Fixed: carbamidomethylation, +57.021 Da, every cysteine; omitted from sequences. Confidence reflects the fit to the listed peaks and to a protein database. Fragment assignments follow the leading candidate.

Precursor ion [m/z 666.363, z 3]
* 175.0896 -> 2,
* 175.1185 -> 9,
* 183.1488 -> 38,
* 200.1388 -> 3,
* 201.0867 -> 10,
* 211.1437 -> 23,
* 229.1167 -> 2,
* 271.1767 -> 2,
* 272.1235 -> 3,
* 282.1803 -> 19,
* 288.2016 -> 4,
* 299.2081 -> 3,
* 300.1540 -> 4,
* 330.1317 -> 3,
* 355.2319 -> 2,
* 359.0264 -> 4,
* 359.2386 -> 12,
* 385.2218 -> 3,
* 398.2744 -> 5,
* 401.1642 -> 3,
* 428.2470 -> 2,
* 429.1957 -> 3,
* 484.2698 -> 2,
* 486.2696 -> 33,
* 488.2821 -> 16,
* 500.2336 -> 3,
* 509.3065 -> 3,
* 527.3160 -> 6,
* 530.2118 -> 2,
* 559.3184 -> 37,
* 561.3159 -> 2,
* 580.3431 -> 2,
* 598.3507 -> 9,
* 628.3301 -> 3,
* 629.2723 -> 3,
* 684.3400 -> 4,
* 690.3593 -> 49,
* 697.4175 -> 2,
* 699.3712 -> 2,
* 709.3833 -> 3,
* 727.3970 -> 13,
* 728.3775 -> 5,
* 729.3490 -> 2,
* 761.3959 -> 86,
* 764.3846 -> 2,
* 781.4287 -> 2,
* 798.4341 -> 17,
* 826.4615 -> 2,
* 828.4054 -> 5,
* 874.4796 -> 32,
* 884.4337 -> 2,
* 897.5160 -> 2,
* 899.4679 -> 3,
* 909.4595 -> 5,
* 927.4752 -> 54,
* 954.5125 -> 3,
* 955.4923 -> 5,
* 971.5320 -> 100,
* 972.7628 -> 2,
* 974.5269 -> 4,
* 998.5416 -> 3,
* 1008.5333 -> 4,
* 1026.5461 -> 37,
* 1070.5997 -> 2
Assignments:
  175.12 y1
  288.20 y2
  359.24 y3
  488.28 y4
  559.32 y5
  690.36 y6
  761.40 y7
  874.48 y8
  971.53 y9
  486.27 y9(2+)
  1070.60 y10
  899.47 y17(2+)
  200.14 b2
  299.21 b3
  398.27 b4
  527.32 b5
  598.35 b6
  727.40 b7
  798.43 b8
  927.48 b9
  1026.55 b10
  271.18 y2-NH3
  954.51 y9-NH3
  282.18 b3-NH3
  509.31 b5-H2O
  580.34 b6-H2O
  709.38 b7-H2O
  909.46 b9-H2O
  1008.53 b10-H2O
  183.15 internal-PL-CO
  201.09 internal-EA
  211.14 internal-PL
  229.12 internal-VE
  272.12 internal-AEA
  300.15 internal-VEA
  330.13 internal-EAE
  401.16 internal-EAEA
  429.20 internal-VEAE
Candidates:
  AKVVEAEAEVPLAMAEALR 99%
Mods: none
Chemical formula: C87H149N23O28S
Calculated mass: 1996.0663 Da
Intensity explained: 90%
Cleavages seen: 17 of 18
Protein's organism: Bacillus atrophaeus
Neutral mass: 1996.067 Da

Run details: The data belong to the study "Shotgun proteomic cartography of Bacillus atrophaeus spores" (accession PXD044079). The biological material was derived from Bacillus atrophaeus ATCC 9372. Protein digestion was performed with trypsin. Instrument of acquisition: Q Exactive HF.